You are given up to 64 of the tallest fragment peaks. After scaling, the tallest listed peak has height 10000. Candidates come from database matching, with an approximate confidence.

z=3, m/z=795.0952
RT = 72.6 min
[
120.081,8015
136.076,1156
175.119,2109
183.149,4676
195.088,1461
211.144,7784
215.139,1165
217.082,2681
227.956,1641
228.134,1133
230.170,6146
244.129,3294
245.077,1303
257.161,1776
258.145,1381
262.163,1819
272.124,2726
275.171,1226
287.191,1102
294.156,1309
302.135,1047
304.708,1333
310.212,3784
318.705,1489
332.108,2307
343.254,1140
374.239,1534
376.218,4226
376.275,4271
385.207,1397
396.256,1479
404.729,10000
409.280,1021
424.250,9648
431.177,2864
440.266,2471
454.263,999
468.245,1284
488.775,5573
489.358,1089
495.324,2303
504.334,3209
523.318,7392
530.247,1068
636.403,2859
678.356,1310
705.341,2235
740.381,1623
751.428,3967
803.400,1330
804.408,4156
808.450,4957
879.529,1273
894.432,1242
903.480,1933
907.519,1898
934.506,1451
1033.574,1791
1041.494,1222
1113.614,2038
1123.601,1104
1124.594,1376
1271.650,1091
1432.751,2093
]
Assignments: 376.275 -> y1; 504.334 -> y2; 934.506 -> y6; 1033.574 -> y7; 195.088 -> b2; 294.156 -> b3; 678.356 -> b7; 894.432 -> b9; 1041.494 -> b10; 120.081 -> F immonium; 230.170 -> cleaved tag
Top candidate: GHVIDGVSEFPLVVSDEVQK[TMT6plex], 0.90
Modifications: a TMT 6/10/11-plex tag on K20; Chemical formula: C104[13C]4H172N25[15N]O34; Bonds covered: 9 of 19; Observed mass: 2382.264 Da; Stretches of unproven order: G1-H2, I4-V7, S8-E9, P11-V13, S15-V18

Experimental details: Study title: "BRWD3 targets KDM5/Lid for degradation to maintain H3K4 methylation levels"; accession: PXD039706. Derived from Drosophila melanogaster. Experimental condition: material: embryos; time: 18-24 h after egg laying; extract: anti-HA immunoprecipitation; mixed conditions: BRWD3-HA IP and Oregon-R control IP, 3 replicates each. The digest was prepared with trypsin. MS/MS on Orbitrap Fusion, fragmentation by HCD.